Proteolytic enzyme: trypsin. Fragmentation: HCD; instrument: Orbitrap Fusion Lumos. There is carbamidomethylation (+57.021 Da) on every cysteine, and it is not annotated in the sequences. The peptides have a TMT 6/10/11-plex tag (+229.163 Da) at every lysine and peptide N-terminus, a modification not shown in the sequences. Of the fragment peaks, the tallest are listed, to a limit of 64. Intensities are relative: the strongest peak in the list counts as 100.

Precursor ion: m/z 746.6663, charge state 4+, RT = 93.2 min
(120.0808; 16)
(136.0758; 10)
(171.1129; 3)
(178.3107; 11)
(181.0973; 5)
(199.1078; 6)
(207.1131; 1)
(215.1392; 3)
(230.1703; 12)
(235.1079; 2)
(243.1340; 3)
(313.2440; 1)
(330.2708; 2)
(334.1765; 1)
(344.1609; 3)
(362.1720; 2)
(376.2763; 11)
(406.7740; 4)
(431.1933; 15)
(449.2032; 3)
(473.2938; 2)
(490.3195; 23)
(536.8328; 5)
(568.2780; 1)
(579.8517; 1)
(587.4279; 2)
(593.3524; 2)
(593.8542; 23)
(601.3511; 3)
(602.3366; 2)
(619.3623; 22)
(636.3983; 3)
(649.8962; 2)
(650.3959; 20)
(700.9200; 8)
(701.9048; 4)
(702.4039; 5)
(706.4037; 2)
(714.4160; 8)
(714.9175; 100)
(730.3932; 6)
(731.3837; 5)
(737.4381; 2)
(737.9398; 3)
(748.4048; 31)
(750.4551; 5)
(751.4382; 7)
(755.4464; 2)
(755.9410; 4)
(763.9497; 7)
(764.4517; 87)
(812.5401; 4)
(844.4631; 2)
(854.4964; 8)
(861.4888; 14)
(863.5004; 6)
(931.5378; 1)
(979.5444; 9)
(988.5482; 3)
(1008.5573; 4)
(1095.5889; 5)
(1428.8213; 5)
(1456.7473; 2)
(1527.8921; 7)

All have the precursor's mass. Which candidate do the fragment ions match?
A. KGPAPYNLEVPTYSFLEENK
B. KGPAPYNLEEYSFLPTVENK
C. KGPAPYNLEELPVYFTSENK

KGPAPYNLEVPTYSFLEENK, candidate A. Counting the matched b and y ions gives 20 for A, 11 for B and 12 for C.

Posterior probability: 0.99
Peak annotations: 714.9175 b9^2; 764.4517 b10^2; 748.4048 y4; 490.3195 y2; 593.8542 b7^2; 619.3623 y3; 650.3959 b8^2; 120.0808 immonium F; 861.4888 y5; 230.1703 tag ion; 376.2763 y1; 136.0758 immonium Y; 979.5444 b14-18^2; 854.4964 b12-18^2; 1527.8921 b10; 730.3932 y4-18; 199.1078 PT internal; 863.5004 b12^2; 1095.5889 y7; 1428.8213 b9; 181.0973 PT-18 internal; 536.8328 b6^2; 731.3837 y4-17; 812.5401 b4; 406.7740 b4^2; 1008.5573 y6; 755.9410 b10-17^2; 171.1129 PT-28 internal; 243.1340 LE internal; 449.2032 PTYS internal; 601.3511 y3-18; 988.5482 b14^2; 215.1392 LE-28 internal; 344.1609 PTY-18 internal; 473.2938 y2-17; 602.3366 y3-17; 362.1720 PTY internal; 587.4279 b1; 1456.7473 y10; 706.4037 b9-17^2; 844.4631 y5-17; 235.1079 SF internal; 755.4464 b10-18^2; 207.1131 SF-28 internal